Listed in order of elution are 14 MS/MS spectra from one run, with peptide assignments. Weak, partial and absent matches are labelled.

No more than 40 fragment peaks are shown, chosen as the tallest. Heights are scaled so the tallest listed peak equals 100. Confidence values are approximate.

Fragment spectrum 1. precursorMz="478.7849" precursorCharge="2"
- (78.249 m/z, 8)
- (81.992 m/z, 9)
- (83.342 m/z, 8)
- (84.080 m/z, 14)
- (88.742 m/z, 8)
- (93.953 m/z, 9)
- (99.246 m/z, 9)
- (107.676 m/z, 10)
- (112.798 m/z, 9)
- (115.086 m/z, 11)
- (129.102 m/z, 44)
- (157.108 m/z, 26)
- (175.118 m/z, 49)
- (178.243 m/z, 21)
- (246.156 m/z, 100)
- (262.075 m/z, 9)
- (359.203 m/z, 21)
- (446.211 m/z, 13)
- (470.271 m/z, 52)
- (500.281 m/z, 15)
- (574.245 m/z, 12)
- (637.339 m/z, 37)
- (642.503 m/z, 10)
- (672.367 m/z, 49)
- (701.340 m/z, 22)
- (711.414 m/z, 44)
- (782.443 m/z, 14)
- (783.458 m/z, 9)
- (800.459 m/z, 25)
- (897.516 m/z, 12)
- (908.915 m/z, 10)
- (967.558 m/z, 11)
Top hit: RIAEAK[Acetyl]AR (highly likely, 90%)
Molecular formula: C40H73N15O12; Calculated monoisotopic mass: 955.5563 Da
Ions assigned:
- 175.118: y1+
- 246.156: y2+
- 800.459: y7+
- 470.271: b4+
- 711.414: b6+
- 782.443: b7+
- 157.108: y1-H2O+

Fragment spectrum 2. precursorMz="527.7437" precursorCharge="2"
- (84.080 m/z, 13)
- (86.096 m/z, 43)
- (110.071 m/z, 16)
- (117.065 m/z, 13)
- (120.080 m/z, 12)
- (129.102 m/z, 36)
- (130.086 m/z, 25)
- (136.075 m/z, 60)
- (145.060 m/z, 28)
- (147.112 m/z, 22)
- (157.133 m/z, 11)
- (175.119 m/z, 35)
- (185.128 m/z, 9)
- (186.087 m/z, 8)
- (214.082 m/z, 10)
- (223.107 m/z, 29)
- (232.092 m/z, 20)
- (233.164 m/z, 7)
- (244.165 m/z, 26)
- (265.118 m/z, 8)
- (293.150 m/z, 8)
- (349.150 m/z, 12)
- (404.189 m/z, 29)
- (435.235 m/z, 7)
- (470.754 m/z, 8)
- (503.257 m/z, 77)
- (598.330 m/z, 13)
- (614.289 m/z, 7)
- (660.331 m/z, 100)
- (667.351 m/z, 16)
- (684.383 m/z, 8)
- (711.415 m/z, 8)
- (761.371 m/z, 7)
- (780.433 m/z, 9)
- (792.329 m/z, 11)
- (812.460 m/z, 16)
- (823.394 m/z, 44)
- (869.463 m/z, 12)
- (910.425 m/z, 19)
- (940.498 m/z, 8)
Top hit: SGSYE[Methyl]VNER (about even, 45%); or SGSYEVNE[Methyl]R (about even, 45%)
Too few site-determining ions to place the modification firmly.
Taxon: Prevotella intermedia
Ions assigned (first sequence):
- 175.119: y1+
- 660.331: y5+
- 823.394: y6+
- 910.425: y7+
- 145.060: b2+
- 232.092: b3+
- 214.082: b3-H2O+
- 117.065: a2+
- 136.075: immonium Y

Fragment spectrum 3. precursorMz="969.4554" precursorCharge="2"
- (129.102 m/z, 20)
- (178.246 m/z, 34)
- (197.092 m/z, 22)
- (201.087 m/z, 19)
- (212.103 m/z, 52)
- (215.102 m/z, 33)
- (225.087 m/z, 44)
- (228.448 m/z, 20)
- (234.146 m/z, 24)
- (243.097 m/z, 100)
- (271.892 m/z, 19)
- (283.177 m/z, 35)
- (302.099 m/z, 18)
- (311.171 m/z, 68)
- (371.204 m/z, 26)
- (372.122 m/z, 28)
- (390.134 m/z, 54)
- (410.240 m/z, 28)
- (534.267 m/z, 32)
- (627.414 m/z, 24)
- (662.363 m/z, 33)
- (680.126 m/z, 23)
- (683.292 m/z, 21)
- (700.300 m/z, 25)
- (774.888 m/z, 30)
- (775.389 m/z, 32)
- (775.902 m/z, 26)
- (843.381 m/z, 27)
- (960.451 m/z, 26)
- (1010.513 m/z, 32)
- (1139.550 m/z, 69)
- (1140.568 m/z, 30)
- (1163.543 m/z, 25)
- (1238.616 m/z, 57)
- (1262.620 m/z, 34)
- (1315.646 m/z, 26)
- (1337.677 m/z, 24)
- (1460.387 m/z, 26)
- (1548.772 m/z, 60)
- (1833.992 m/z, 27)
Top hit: [Acetyl]-AEM[Oxidation]PNVVEAYNKYHSK (more likely than not, 75%)
Ions assigned:
- 234.146: y2+
- 371.204: y3+
- 534.267: y4+
- 662.363: y5+
- 1010.513: y8+
- 1139.550: y9+
- 1238.616: y10+
- 1337.677: y11+
- 1548.772: y13+
- 774.888: y13++
- 243.097: b2+
- 390.134: b3+
- 700.300: b6+
- 129.102: y1-H2O+
- 225.087: b2-H2O+
- 372.122: b3-H2O+
- 215.102: a2+
- 960.451: p-H2O++
- 201.087: internal EA
- 212.103: internal PN
- 311.171: internal PNV
- 410.240: internal PNVV
- 775.389: y13++ iso1

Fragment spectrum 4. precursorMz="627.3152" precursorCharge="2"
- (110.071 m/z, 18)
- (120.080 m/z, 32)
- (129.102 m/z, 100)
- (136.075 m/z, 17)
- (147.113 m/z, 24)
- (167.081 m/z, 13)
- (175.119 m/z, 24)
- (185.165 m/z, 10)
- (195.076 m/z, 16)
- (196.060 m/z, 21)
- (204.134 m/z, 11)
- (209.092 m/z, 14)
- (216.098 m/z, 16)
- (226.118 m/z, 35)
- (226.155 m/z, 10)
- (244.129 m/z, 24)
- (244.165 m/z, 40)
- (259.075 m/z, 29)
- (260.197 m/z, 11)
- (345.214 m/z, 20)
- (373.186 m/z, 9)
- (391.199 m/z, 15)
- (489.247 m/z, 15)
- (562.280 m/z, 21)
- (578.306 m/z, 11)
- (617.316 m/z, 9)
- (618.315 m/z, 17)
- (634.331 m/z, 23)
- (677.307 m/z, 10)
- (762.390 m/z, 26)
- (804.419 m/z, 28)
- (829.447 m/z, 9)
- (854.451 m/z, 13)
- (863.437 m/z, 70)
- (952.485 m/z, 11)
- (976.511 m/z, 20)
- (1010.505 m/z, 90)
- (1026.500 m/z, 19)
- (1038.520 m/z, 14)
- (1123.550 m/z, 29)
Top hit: DKFTQQW[Dioxidation]LR (highly likely, 85%)
Molecular formula: C56H84N16O17; Calculated monoisotopic mass: 1252.6200 Da
Ions assigned:
- 175.119: y1+
- 634.331: y4+
- 762.390: y5+
- 863.437: y6+
- 1010.505: y7+
- 244.129: b2+
- 391.199: b3+
- 489.247: y3-NH3+
- 226.118: b2-H2O+
- 373.186: b3-H2O+
- 618.315: p-H2O++
- 120.080: immonium F

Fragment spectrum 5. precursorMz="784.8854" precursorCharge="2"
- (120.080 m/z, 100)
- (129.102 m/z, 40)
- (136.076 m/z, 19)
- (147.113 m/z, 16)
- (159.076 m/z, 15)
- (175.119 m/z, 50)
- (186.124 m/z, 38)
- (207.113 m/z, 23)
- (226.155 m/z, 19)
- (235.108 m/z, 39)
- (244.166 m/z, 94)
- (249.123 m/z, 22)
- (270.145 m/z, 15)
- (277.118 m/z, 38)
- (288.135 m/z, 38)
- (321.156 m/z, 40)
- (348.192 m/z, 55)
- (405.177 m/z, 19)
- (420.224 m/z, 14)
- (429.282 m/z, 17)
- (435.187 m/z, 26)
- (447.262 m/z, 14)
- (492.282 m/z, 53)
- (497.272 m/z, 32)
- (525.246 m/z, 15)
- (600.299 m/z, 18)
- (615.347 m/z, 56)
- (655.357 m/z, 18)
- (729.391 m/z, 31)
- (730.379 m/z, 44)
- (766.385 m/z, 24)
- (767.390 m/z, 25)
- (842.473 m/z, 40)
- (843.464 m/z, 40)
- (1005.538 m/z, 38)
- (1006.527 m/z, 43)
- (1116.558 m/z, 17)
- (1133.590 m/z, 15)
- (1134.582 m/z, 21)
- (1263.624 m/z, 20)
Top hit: ASFEQYLN[Deamidated]GEGKPK (highly likely, 85%); or ASFEQ[Deamidated]YLNGEGKPK (less likely, 15%)
Too few site-determining ions to place the modification firmly.
Molecular formula: C70H105N17O24; Calculated monoisotopic mass: 1567.7518 Da
Ions assigned (first sequence):
- 147.113: y1+
- 244.166: y2+
- 429.282: y4+
- 615.347: y6+
- 730.379: y7+
- 843.464: y8+
- 1006.527: y9+
- 1134.582: y10+
- 1263.624: y11+
- 159.076: b2+
- 435.187: b4+
- 129.102: y1-H2O+
- 226.155: y2-H2O+
- 288.135: b3-H2O+
- 186.124: internal GK
- 207.113: internal SF-CO
- 235.108: internal SF
- 249.123: internal FE-CO
- 277.118: internal FE
- 405.177: internal FEQ
- 120.080: immonium F
- 136.076: immonium Y

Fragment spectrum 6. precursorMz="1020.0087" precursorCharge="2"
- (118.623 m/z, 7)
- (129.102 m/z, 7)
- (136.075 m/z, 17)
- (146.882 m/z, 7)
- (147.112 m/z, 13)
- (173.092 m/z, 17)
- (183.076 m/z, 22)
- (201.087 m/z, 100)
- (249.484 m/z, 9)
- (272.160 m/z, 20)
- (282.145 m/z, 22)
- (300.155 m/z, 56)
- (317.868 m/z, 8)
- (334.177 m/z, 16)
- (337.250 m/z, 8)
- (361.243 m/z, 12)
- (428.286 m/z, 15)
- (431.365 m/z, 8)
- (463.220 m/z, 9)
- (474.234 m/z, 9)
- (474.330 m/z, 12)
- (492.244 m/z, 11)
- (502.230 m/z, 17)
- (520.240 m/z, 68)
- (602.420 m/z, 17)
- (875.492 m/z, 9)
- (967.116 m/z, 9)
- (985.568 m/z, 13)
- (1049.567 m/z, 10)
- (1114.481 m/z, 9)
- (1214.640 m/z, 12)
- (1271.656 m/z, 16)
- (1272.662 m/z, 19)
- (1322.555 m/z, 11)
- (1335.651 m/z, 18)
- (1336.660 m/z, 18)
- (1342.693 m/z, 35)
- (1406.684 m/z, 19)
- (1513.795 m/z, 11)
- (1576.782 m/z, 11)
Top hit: SP[Oxidation]VYGIAGNDGM[Oxidation]NEKLTIK (more likely than not, 75%)
Ions assigned:
- 147.112: y1+
- 361.243: y3+
- 474.330: y4+
- 602.420: y5+
- 1049.567: y9+
- 1335.651: y12+
- 1406.684: y13+
- 1576.782: y15+
- 201.087: b2+
- 300.155: b3+
- 463.220: b4+
- 520.240: b5+
- 129.102: y1-H2O+
- 985.568: y9-CH4SO+
- 1214.640: y11-CH4SO+
- 1271.656: y12-CH4SO+
- 1342.693: y13-CH4SO+
- 183.076: b2-H2O+
- 282.145: b3-H2O+
- 502.230: b5-H2O+
- 173.092: a2+
- 272.160: a3+
- 492.244: a5+
- 334.177: internal YGI
- 136.075: immonium Y
- 1272.662: y12-CH4SO+ iso1
- 1336.660: y12+ iso1

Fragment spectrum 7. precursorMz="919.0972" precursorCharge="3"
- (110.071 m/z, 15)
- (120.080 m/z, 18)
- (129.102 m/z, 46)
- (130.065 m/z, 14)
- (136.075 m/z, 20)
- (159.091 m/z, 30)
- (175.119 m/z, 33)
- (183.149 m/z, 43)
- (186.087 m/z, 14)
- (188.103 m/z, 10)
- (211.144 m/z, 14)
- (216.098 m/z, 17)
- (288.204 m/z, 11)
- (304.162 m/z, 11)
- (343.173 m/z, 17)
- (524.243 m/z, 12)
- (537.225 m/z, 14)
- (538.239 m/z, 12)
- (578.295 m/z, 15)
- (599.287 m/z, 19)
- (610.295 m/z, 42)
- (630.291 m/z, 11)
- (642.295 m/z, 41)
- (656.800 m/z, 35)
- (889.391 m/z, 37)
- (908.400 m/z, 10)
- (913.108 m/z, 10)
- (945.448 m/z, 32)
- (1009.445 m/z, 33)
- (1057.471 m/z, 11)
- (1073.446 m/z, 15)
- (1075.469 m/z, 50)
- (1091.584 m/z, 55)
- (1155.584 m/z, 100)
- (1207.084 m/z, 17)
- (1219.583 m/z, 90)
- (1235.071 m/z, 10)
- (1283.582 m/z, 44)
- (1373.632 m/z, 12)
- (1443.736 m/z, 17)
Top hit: NTTEKAEDWIAGGVPITM[Oxidation]M[Dioxidation]MNIER (less likely, 15%); or NTTEKAEDWIAGGVPITM[Oxidation]MM[Dioxidation]NIER (less likely, 15%); or NTTEKAEDWIAGGVPITMM[Dioxidation]M[Oxidation]NIER (less likely, 5%)
Too few site-determining ions to place the modification firmly.
Ions assigned (first sequence):
- 175.119: y1+
- 304.162: y2+
- 1073.446: y8+
- 537.225: y8++
- 1283.582: y10+
- 642.295: y10++
- 216.098: b2+
- 889.391: b8+
- 1075.469: b9+
- 538.239: b9++
- 1373.632: b13+
- 908.400: y7-CH4SO+
- 1009.445: y8-CH4SO+
- 1219.583: y10-CH4SO+
- 610.295: y10-CH4SO++
- 188.103: a2+
- 186.087: internal AGG
- 159.091: immonium W

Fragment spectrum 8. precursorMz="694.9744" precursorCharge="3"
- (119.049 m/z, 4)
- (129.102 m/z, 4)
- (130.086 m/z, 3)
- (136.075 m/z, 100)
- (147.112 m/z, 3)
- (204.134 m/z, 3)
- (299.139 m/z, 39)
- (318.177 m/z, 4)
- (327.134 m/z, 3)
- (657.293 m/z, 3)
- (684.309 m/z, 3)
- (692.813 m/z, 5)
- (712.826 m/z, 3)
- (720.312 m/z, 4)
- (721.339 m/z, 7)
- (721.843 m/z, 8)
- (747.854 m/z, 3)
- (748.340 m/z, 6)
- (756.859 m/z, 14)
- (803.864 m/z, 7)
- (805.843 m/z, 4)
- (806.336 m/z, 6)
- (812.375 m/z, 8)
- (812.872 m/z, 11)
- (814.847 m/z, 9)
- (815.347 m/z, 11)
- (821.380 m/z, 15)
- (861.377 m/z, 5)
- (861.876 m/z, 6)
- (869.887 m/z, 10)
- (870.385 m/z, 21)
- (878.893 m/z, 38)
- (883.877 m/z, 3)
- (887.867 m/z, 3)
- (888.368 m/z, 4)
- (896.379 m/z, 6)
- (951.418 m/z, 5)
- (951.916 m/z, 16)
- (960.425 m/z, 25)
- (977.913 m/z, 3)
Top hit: unknown

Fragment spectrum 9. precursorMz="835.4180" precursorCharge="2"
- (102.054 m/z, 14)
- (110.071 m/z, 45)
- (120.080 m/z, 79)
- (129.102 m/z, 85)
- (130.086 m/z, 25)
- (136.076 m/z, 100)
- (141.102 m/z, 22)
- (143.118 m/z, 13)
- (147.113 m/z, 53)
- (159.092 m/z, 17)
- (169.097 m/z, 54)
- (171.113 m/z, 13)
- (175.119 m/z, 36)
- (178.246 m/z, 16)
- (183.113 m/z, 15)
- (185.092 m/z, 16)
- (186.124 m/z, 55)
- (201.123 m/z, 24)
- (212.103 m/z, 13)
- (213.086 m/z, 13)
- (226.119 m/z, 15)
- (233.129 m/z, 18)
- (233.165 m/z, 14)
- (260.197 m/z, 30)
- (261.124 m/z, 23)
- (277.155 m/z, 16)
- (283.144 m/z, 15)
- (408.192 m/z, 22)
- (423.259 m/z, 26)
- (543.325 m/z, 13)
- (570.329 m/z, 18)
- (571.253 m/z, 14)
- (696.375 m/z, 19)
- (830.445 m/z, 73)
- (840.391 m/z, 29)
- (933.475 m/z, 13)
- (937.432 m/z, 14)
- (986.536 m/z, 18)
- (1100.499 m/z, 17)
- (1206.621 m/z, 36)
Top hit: DYK[Carbamidomethyl]GYGVPYFYLK (more likely than not, 75%)
Ions assigned:
- 147.113: y1+
- 260.197: y2+
- 423.259: y3+
- 570.329: y4+
- 830.445: y6+
- 986.536: y8+
- 1206.621: y10+
- 696.375: y11++
- 840.391: b7+
- 937.432: b8+
- 1100.499: b9+
- 129.102: y1-H2O+
- 130.086: y1-NH3+
- 233.129: internal PY-CO
- 261.124: internal PY
- 277.155: internal YL
- 408.192: internal PYF
- 571.253: internal PYFY
- 120.080: immonium F
- 136.076: immonium Y

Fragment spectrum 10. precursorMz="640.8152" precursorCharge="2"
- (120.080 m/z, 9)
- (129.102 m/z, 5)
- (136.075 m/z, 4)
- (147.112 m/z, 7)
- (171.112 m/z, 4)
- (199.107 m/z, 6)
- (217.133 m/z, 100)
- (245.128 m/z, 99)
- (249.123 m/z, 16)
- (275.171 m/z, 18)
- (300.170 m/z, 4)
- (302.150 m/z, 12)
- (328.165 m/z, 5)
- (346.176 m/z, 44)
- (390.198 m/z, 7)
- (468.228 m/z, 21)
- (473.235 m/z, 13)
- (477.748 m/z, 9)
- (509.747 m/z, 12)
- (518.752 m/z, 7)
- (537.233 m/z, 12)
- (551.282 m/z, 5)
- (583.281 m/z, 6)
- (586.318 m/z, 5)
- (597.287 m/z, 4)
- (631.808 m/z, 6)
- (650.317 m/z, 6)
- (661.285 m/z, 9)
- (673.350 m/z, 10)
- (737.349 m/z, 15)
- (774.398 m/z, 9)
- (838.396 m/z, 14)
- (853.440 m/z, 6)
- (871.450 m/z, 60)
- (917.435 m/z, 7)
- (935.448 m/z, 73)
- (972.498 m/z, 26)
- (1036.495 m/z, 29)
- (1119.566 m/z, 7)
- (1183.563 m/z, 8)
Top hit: PFTPTSIM[Oxidation]DGAK (almost certain, 99%)
Molecular formula: C56H89N13O19S; Calculated monoisotopic mass: 1279.6118 Da; Termini: one end was not made by the enzyme
Ions assigned:
- 147.112: y1+
- 275.171: y3+
- 390.198: y4+
- 537.233: y5+
- 650.317: y6+
- 737.349: y7+
- 838.396: y8+
- 935.448: y9+
- 468.228: y9++
- 1036.495: y10+
- 518.752: y10++
- 1183.563: y11+
- 245.128: b2+
- 346.176: b3+
- 129.102: y1-H2O+
- 473.235: y5-CH4SO+
- 586.318: y6-CH4SO+
- 673.350: y7-CH4SO+
- 774.398: y8-CH4SO+
- 871.450: y9-CH4SO+
- 917.435: y9-H2O+
- 972.498: y10-CH4SO+
- 509.747: y10-H2O++
- 1119.566: y11-CH4SO+
- 583.281: y11-H2O++
- 328.165: b3-H2O+
- 217.133: a2+
- 631.808: p-H2O++
- 171.112: internal TP-CO
- 199.107: internal TP
- 249.123: internal FT
- 661.285: internal PTSIM[Oxidation]D
- 120.080: immonium F

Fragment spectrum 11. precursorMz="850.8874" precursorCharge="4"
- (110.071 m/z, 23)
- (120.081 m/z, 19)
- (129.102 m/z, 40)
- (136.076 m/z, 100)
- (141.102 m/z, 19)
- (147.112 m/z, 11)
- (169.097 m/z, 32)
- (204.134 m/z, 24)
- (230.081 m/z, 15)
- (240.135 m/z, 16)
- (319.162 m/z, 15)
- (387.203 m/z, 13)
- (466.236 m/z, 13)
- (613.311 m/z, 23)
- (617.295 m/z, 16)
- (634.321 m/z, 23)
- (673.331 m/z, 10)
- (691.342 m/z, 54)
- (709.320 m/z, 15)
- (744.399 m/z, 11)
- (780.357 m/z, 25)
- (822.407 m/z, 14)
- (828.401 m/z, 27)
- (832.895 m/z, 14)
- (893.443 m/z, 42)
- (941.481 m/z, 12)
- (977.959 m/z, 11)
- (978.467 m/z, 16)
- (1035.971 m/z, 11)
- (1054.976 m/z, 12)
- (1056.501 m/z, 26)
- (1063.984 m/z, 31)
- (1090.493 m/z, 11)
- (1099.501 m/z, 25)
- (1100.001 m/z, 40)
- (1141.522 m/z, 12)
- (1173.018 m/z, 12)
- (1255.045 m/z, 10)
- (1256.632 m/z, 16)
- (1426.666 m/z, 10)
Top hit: APAFTEYLYM[Oxidation]AGDANSW[Oxidation]SHSDILHGPAFDGK (about even, 60%); or APAFTEYLYM[Oxidation]AGDANSWSH[Oxidation]SDILHGPAFDGK (less likely, 10%)
Too few site-determining ions to place the modification firmly.
Ions assigned (first sequence):
- 147.112: y1+
- 204.134: y2+
- 319.162: y3+
- 634.321: y6+
- 691.342: y7+
- 828.401: y8+
- 941.481: y9+
- 1256.632: y12+
- 977.959: y18++
- 1063.984: y20++
- 1099.501: y21++
- 1173.018: y22++
- 169.097: b2+
- 240.135: b3+
- 387.203: b4+
- 617.295: b6+
- 780.357: b7+
- 893.443: b8+
- 1056.501: b9+
- 129.102: y1-H2O+
- 673.331: y7-H2O+
- 832.895: y15-H2O++
- 1054.976: y20-H2O++
- 1090.493: y21-H2O++
- 141.102: a2+
- 709.320: internal PAFTEY
- 110.071: immonium H
- 120.081: immonium F
- 136.076: immonium Y
- 978.467: y18++ iso1
- 1100.001: y21++ iso1

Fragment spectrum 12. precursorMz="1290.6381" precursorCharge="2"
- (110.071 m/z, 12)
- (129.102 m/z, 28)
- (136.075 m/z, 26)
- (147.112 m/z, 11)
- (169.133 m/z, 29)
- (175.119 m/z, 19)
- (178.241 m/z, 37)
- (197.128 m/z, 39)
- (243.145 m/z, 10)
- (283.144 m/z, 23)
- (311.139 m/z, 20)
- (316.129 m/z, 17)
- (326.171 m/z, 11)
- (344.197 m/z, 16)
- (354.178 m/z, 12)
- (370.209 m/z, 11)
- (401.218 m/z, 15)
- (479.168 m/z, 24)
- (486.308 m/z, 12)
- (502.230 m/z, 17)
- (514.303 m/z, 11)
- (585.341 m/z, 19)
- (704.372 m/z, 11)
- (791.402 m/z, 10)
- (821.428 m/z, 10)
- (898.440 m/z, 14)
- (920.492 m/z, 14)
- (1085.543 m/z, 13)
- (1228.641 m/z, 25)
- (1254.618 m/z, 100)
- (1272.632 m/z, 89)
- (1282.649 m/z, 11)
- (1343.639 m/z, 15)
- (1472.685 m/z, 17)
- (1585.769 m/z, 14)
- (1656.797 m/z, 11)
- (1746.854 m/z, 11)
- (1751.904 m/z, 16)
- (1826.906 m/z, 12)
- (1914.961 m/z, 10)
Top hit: no confident match

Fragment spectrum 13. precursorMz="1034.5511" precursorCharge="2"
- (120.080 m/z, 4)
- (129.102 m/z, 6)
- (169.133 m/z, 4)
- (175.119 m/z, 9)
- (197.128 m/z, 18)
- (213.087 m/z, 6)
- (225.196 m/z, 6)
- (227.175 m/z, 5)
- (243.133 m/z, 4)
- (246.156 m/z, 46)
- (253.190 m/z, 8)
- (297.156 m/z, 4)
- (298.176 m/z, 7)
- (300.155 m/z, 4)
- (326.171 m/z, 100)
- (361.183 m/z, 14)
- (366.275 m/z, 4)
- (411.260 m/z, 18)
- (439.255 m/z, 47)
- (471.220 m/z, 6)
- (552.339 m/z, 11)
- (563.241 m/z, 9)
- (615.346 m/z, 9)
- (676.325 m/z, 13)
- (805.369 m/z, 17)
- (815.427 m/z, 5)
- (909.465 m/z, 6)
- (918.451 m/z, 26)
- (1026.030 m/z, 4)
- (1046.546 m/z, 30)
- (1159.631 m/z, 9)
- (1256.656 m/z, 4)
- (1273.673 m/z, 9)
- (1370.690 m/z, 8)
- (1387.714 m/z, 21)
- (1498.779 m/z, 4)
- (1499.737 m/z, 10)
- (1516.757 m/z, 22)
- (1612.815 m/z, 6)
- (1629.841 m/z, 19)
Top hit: [Delta:H(2)C(2)]-IGEIIENNIKLELSDDAR (highly likely, 90%)
Calculated monoisotopic mass: 2067.0848 Da
Ions assigned:
- 175.119: y1+
- 246.156: y2+
- 361.183: y3+
- 563.241: y5+
- 676.325: y6+
- 805.369: y7+
- 918.451: y8+
- 1046.546: y9+
- 1159.631: y10+
- 1273.673: y11+
- 1387.714: y12+
- 1516.757: y13+
- 1629.841: y14+
- 815.427: y14++
- 197.128: b2+
- 326.171: b3+
- 439.255: b4+
- 552.339: b5+
- 909.465: b8+
- 1256.656: y11-NH3+
- 1370.690: y12-NH3+
- 1499.737: y13-NH3+
- 1612.815: y14-NH3+
- 169.133: a2+
- 298.176: a3+
- 411.260: a4+
- 1026.030: p-NH3++
- 227.175: internal II
- 243.133: internal EI
- 300.155: internal GEI
- 471.220: internal IENN

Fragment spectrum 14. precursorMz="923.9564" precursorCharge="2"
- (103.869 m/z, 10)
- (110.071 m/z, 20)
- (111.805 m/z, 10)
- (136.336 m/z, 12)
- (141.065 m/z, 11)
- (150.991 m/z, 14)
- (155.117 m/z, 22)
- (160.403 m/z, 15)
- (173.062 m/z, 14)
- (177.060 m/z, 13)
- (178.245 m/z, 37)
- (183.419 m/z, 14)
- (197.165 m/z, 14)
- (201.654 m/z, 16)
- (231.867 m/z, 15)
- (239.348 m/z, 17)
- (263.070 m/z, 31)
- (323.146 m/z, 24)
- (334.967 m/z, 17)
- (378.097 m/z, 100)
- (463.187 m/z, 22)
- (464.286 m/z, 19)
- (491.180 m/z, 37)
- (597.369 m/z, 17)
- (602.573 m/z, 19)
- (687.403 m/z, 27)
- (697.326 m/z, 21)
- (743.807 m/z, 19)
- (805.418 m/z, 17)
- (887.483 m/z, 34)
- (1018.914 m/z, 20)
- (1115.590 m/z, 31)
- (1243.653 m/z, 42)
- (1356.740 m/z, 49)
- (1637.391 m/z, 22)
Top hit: unidentified

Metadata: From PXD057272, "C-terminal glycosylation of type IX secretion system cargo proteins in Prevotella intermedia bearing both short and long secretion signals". Species sampled: Prevotella intermedia ATCC 25611 = DSM 20706. The study characterises C-terminal glycosylation and signal cleavage of type IX secretion system cargo proteins in Prevotella intermedia, which carry short or long C-terminal signal domains. Membrane and outer membrane vesicle fractions were partially deglycosylated, separated by SDS-PAGE into gel segments and analysed by LC-MS/MS; culture fluid proteins below 10 kDa were analysed to locate cleavage sites. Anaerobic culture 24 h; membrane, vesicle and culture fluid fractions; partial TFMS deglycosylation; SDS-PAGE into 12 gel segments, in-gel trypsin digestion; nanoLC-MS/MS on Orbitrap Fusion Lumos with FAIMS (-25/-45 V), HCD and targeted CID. Experimental condition: strain: ATCC 25611; medium: brain-heart infusion and tryptic soy broth with hemin, vitamin K and cysteine; time: 24 h growth. Enzyme used for proteolysis: trypsin. Data were collected on Orbitrap Fusion Lumos.